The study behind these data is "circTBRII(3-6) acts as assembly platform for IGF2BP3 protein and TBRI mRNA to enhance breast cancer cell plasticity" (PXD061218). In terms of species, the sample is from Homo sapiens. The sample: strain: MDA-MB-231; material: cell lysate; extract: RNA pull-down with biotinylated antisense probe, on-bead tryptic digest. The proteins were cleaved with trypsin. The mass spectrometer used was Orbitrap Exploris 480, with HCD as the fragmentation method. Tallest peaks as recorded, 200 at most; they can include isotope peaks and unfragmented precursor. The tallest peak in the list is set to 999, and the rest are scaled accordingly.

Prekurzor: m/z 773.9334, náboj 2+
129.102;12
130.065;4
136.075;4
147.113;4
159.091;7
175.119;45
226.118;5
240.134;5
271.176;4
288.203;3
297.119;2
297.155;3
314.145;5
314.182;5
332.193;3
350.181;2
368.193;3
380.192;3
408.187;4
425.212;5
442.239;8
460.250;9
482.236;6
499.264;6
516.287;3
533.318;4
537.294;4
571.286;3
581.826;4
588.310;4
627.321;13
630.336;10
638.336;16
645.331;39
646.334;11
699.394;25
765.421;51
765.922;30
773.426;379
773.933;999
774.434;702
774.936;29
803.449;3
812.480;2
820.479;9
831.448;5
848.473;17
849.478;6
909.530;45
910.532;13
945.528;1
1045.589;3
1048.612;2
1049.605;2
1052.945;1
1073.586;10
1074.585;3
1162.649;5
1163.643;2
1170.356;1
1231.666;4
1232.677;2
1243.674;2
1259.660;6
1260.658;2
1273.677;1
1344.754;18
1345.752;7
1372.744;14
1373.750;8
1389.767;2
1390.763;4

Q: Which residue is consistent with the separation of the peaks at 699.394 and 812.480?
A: They sit 113.086 apart, and that matches leucine or isoleucine (L/I) (residue mass 113.084).

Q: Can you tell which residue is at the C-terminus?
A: R, that is, arginine.

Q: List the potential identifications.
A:
1. [-17.0265]-QKQNRPIPQWIR 0.99

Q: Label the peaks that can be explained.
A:
175.119 y1
288.203 y2
699.394 y5
812.480 y6
909.530 y7
533.318 y8(2+)
240.134 b2
368.193 b3
482.236 b4
638.336 b5
848.473 b7
945.528 b8
1073.586 b9
537.294 b9(2+)
1259.660 b10
630.336 b10(2+)
1372.744 b11
271.176 y2-NH3
1048.612 y8-NH3
1162.649 y9-NH3
581.826 y9-NH3(2+)
350.181 b3-H2O
831.448 b7-NH3
820.479 a7
1045.589 a9
1231.666 a10
1344.754 a11
765.421 p-NH3(2+)
773.933 p(2+)
226.118 PQ internal
159.091 imm. W
765.922 p-NH3(2+)+i
774.434 p(2+)+i
774.936 p(2+)+2i
849.478 b7+i
910.532 y7+i
1074.585 b9+i
1163.643 y9-NH3+i
1232.677 a10+i
1260.658 b10+i
1345.752 a11+i
1373.750 b11+i